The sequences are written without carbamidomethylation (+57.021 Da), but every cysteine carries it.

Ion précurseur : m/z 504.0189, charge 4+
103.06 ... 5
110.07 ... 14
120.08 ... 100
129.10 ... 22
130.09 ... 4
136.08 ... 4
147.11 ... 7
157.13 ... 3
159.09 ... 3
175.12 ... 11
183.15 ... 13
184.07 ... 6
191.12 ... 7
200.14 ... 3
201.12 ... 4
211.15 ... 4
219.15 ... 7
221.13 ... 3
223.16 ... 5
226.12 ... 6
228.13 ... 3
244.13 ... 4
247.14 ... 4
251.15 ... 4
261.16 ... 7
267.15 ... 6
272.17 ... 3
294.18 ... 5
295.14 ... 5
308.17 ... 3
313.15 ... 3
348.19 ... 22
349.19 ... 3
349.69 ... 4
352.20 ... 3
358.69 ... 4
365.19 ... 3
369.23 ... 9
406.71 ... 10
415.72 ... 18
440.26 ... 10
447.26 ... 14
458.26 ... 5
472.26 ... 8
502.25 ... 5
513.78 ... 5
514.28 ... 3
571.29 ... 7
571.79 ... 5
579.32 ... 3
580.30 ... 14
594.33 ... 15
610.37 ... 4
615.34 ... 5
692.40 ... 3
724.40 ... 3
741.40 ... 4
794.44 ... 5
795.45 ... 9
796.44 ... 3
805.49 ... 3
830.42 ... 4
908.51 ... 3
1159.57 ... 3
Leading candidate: HINHLTNLTDLFFVSNK
Probability correct: 0.99
Modifications: none | Calculated mass: 2012.0480 Da | Precursor error: -0.7 ppm | Matched intensity: 71% | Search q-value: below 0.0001 | Protein: Protein phosphatase PP1 regulatory subunit sds22 (NCU08385, Q7SD66) | Measured neutral mass: 2012.046 Da | Stretches of unproven order: H1-I2, T9-D10
Annotated peaks:
110.07: imm. H
120.08: imm. F
129.10: y1-H2O
130.09: y1-NH3
147.11: y1
200.14: int IN-CO
219.15: int FV-CO
223.16: a2
228.13: int IN
244.13: y2-NH3
247.14: int FV
251.15: b2
261.16: y2
267.15: int FF-CO
295.14: int FF
308.17: b5^2
348.19: y3
349.69: b6-H2O^2
352.20: int HLT
358.69: b6^2
365.19: b3
406.71: b7-H2O^2
415.72: b7^2
447.26: y4
472.26: b8^2
502.25: b4
513.78: b9-H2O^2
514.28: b9-NH3^2
571.29: b10-H2O^2
571.79: b10-NH3^2
580.30: b10^2
594.33: y5
615.34: b5
741.40: y6
830.42: b7

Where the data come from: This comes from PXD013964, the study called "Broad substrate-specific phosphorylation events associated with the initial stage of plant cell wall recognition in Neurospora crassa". The sample was taken from Neurospora crassa. Sample conditions: strain: FGSC 2489; genotype: wild type; medium: Vogel's salts, pre-grown on 2% sucrose; treatment: D-xylose; dose: 2 mM; time: 2 minute. The protease used was trypsin. Measured on Q Exactive.